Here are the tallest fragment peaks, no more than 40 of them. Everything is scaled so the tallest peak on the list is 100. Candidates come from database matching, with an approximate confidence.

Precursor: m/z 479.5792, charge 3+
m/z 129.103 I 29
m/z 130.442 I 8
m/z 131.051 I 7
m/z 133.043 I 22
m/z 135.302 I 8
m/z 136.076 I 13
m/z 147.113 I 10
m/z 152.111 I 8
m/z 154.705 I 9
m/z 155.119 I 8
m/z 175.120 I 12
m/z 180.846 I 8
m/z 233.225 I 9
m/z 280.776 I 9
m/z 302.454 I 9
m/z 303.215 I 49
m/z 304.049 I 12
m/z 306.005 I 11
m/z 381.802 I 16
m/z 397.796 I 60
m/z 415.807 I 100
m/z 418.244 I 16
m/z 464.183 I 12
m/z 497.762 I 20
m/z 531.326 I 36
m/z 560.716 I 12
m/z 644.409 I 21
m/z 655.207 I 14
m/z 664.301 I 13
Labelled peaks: 303.215 = y2; 531.326 = y4; 133.043 = imm. C(cam); 644.409 = y5; 418.244 = y3; 175.120 = y1; 152.111 = y2++
Matches:
1. M(ox)KEDIC(cam)IIDKR (0.99)
Modified residues: oxidation on M1 and carbamidomethylation on C6
Matched intensity: 29%
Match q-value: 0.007
From protein: Calpain catalytic domain-containing protein (PBANKA_1335100, A0A509AX61)
Measured neutral mass: 1435.716 Da
Order taken from the database: M1-C6

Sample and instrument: The sample comes from Plasmodium berghei ANKA. Sample conditions: strain: ANKA. Enzyme: trypsin. For these measurements the instrument was Orbitrap Fusion Lumos.